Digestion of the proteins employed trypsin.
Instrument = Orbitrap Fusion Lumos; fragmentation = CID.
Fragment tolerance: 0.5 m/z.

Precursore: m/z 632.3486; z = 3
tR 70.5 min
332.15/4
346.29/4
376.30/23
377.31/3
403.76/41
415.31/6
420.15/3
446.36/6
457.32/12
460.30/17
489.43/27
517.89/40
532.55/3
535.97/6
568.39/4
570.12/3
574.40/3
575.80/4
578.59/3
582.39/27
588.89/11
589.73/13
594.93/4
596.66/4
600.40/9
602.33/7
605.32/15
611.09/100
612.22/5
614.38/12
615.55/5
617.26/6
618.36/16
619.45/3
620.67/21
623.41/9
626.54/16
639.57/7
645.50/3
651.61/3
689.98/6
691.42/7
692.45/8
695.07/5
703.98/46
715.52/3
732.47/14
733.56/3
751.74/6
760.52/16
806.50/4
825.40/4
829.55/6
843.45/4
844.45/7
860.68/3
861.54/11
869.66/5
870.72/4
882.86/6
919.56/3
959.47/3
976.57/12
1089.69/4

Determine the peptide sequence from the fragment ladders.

The precursor m/z of 632.3486 at charge 3+ translates to a neutral mass of 1894.024 Da.

y series, C-terminal residue first, counted from water plus a proton (19.018):
y1 376.30: +357.28 = K(+229.16)
y2 489.43: +113.13 = L/I
y3 618.36: +128.93 = E
y4 732.47: +114.11 = N
y5 861.54: +129.07 = E
y6 976.57: +115.03 = D
y7 1089.69: +113.12 = L/I
Difference between MH+ and the last y ion: 805.34 = residues not identified by this step

The b series is read from the N-terminus and starts from a proton (1.007):
b2 457.32: +456.31 = possibly A + R, or L/I + N, or Q + V, after taking off the terminal +229.16
b4 691.42: +234.10 = possibly A + Y, or F + S, or H + P, or M(+15.99) + S
b5 806.50: +115.08 = D
b6 919.56: +113.06 = L/I

So far the sequence reads [gap 456.31][gap 234.10]DLDENELK(tmt), with masses in place of the unread parts. Each L may be isoleucine.

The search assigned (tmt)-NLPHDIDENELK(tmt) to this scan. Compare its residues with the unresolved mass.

456.31 Da is (tmt)-NL, whose residues add up to 456.290.
234.10 Da is PH, whose residues add up to 234.112.
Its calculated mass is 1894.020 Da, and the precursor gives 1894.024.

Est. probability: 99%
Assignments: y1 (376.30); y2 (489.43); y3 (618.36); y4 (732.47); y5 (861.54); y6 (976.57); y7 (1089.69); b2 (457.32); b4 (691.42); b5 (806.50); b5^2 (403.76); b6 (919.56); b6^2 (460.30); b7^2 (517.89); b8^2 (582.39); b10^2 (703.98); b11^2 (760.52); y3-18 (600.40); y5-18 (843.45); y5-17 (844.45); parent-18^3 (626.54); y1 isotope (377.31); y3 isotope (619.45); y4 isotope (733.56)